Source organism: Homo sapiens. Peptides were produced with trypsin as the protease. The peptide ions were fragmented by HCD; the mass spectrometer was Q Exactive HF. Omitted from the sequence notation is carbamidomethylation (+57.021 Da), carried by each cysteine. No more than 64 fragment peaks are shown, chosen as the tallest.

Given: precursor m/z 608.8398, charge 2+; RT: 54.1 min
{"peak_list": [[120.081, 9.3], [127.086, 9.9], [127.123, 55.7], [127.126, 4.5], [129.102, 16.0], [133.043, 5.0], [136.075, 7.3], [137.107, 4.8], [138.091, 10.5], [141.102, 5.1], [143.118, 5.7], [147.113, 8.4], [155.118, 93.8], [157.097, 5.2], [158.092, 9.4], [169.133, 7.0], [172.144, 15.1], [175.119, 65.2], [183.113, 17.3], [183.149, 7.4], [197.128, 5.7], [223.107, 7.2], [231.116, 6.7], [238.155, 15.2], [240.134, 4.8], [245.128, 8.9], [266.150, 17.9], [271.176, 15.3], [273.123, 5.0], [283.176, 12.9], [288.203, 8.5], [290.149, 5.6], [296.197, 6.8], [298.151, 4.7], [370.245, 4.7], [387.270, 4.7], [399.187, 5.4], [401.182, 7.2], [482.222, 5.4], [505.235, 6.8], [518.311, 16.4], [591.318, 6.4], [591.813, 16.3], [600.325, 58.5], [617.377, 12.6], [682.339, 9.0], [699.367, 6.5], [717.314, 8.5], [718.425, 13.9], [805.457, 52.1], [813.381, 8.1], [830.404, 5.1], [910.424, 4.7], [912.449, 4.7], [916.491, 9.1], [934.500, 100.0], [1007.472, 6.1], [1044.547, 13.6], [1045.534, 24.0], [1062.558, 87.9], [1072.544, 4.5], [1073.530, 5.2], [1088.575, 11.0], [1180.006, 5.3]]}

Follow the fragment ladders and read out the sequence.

Precursor at m/z 608.8398 and 2+, hence neutral mass 1215.665 Da.

y fragments, read from the C-terminus, starting with one water and one proton (19.018):
y1 175.119: +156.101 = R
y2 288.203: +113.084 = L/I
y3 387.270: +99.067 = V
y4 518.311: +131.041 = M
y5 617.377: +99.066 = V
y6 718.425: +101.048 = T
y7 805.457: +87.032 = S
y8 934.500: +129.043 = E
y9 1062.558: +128.058 = Q
Subtract the last y ion from the whole peptide (MH+): 154.11 = K with the terminal +26.02

Stepping through the b ions from the N-terminus, beginning from a proton (1.007):
b1 155.118: +154.111 = K with the terminal +26.02
b2 283.176: +128.058 = Q
b? 699.367: +416.191 = a stretch that the mass alone does not identify
b? 830.404: +131.037 = M
Interval from the last b ion to the full peptide (MH+ less H2O): 368.26 = a stretch that the mass alone does not identify

With a calculated mass of 1215.665 Da, (+26)-KQESTVMVLR is the matched peptide. Note that the steps do not separate L from I.

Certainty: high
Marked peaks:
m/z 934.500: y8
m/z 155.118: b1
m/z 1062.558: y9
m/z 175.119: y1
m/z 600.325: precursor-NH3²⁺
m/z 127.123: a1
m/z 805.457: y7
m/z 1045.534: y9-NH3
m/z 266.150: b2-NH3
m/z 518.311: y4
m/z 271.176: y2-NH3
m/z 718.425: y6
m/z 1044.547: y9-H2O
m/z 283.176: b2
m/z 617.377: y5
m/z 158.092: y1-NH3
m/z 916.491: y8-H2O
m/z 682.339: b6-NH3
m/z 288.203: y2
m/z 813.381: b7-NH3
m/z 231.116: int. VM
m/z 699.367: b6
m/z 482.222: b4-NH3
m/z 830.404: b7
m/z 370.245: y3-NH3
m/z 912.449: b8-NH3
m/z 387.270: y3